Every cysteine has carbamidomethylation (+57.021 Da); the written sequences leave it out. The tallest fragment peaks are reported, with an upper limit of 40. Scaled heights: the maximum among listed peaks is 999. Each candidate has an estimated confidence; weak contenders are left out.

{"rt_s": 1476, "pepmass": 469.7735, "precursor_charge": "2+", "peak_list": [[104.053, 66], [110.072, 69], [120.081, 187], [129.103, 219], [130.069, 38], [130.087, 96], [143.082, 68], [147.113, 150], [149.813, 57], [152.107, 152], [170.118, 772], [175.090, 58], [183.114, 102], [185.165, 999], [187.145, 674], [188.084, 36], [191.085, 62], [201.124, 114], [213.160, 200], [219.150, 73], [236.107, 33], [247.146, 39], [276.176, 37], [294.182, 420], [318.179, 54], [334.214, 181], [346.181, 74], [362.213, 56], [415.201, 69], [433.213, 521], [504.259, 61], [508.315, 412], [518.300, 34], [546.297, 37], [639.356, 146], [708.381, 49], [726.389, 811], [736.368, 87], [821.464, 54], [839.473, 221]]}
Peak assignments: 104.053: immonium M | 120.081: immonium F | 129.103: y1-H2O | 130.087: y1-NH3 | 147.113: y1 | 183.114: internal-LS-H2O | 185.165: a2 | 201.124: internal-LS | 213.160: b2 | 294.182: y2 | 346.181: internal-MK[+86.0368] | 415.201: internal-SMK[+86.0368]-H2O | 433.213: internal-SMK[+86.0368] | 508.315: y3 | 546.297: internal-LSMK[+86.0368] | 639.356: y4 | 708.381: y5-H2O | 726.389: y5 | 821.464: y6-H2O | 839.473: y6
Shortlist:
* VLSMK[+86.0368]FK - 0.90
Chemical formula: C44H75N9O11S
Error: +1.9 ppm
Backbone bonds with an ion: 6 of 6
Source protein: Bifunctional purine biosynthesis protein ATIC (Atic, Q9CWJ9)
Position in protein: 473-479
Taxon: Mus musculus

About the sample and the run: Taxon: Mus musculus. The protease here was trypsin. Acquired on Q Exactive Plus with HCD.